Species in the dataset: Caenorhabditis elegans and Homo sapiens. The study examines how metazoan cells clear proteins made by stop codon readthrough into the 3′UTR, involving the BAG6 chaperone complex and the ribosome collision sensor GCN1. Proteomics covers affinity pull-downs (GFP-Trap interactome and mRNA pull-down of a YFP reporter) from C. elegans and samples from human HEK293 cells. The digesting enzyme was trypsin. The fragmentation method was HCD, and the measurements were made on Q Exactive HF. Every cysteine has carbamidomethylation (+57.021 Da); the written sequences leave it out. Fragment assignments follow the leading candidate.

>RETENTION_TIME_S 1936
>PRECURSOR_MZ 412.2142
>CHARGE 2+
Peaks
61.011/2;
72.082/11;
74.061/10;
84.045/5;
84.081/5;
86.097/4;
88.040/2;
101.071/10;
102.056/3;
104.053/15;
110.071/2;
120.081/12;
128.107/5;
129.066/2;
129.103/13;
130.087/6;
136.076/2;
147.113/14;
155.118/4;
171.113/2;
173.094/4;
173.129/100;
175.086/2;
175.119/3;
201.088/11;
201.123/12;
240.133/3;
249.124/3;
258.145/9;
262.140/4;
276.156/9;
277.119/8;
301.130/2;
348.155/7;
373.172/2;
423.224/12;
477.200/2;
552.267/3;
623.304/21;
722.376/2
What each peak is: [(72.082, "imm V"), (74.061, "a_1"), (84.045, "imm E-H2O"), (84.081, "imm K-NH3"), (102.056, "imm E"), (120.081, "imm F"), (129.103, "y_1-H2O"), (130.087, "y_1-NH3"), (147.113, "y_1"), (171.113, "VA internal"), (173.094, "AE-CO internal"), (173.129, "a_2"), (201.088, "AE internal"), (201.123, "b_2"), (249.124, "EF-CO internal"), (258.145, "y_2-H2O"), (276.156, "y_2"), (277.119, "EF internal"), (348.155, "AEF internal"), (423.224, "y_3"), (477.200, "AEFE internal"), (552.267, "y_4"), (623.304, "y_5"), (722.376, "y_6")]
Match: TVAEFEK
Match confidence: 0.99
Modifications: none; Error: +1.8 ppm; Intensity explained: 82%; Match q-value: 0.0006; Protein: Protein disulfide-isomerase (pdi-3, G5ED07); Organism: Caenorhabditis elegans; Measured neutral mass: 822.414 Da; Order not shown by the fragments: none